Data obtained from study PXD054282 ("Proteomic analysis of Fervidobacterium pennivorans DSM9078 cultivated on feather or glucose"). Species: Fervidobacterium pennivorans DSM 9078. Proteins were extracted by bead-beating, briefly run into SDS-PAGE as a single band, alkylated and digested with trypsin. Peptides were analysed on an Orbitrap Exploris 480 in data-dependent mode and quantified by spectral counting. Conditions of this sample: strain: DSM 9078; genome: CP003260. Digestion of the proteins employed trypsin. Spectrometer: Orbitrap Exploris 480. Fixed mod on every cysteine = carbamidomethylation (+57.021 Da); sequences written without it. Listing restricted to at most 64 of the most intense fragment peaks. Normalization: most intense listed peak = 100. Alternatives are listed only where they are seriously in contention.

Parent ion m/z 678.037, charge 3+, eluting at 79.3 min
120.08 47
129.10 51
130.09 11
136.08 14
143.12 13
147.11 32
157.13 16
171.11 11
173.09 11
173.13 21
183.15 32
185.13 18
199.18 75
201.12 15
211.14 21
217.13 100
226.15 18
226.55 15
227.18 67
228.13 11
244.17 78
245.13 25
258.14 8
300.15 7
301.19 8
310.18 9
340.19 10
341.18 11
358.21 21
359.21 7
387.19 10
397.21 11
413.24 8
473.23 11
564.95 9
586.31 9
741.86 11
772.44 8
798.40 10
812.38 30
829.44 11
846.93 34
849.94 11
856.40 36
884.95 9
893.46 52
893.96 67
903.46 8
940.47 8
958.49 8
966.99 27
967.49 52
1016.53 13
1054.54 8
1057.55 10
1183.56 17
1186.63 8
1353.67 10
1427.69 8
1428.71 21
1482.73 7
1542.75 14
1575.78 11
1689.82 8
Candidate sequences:
1) IIIPLEGINEKPEEFYK (confident, 99%)
Mods: none; Calculated mass: 2031.0928 Da; Intensity explained: 36%; Protein: Uncharacterized protein (Ferpe_1037, H9UCA1); Position in protein: 66-82; Taxon: Fervidobacterium pennivorans; Residues the ladder does not order: G7-I8, N9-E10, P12-F15
What each peak is: immonium F at 120.08; y1-H2O at 129.10; y1-NH3 at 130.09; immonium Y at 136.08; y1 at 147.11; a2 at 199.18; b2 at 227.18; LEG internal at 300.15; y2 at 310.18; PLE internal at 340.19; PLEG internal at 397.21; LEGI internal at 413.24; y14^3 at 564.95; y12^2 at 741.86; y13^2 at 798.40; y6 at 812.38; y14^2 at 846.93; y15^2 at 903.46; y7 at 940.47; y9 at 1183.56; y11 at 1353.67; y12 at 1482.73